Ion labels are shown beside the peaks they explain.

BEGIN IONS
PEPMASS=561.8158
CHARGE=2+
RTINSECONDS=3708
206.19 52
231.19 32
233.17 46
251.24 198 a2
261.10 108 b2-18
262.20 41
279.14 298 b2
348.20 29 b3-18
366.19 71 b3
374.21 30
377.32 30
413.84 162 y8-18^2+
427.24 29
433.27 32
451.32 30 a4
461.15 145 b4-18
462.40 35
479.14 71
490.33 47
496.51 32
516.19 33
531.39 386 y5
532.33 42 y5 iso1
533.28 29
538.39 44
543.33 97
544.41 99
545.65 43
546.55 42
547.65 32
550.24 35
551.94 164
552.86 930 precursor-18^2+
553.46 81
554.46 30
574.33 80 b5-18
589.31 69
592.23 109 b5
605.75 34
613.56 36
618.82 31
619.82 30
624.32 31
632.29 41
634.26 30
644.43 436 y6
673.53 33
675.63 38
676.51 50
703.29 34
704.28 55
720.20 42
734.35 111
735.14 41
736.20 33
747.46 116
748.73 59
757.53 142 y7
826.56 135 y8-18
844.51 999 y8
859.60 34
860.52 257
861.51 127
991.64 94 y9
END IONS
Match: MFSILPTSVK - 99%
Molecular formula: C52H87N11O14S; Theoretical neutral mass: 1121.6155 Da; Precursor error: +1.4 ppm; Explained intensity: 63%; From protein: von Willebrand factor A domain-containing protein 7 (A0A8W8N557); Residues: 729-738

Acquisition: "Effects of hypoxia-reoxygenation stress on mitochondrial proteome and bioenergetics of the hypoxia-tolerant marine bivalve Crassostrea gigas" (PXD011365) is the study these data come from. Organism(s): Magallana gigas. Recorded for this sample: material: gill mitochondria. The proteins were cleaved with trypsin. Fragmentation used: CID. Expect fragment mass errors of up to 0.5 m/z.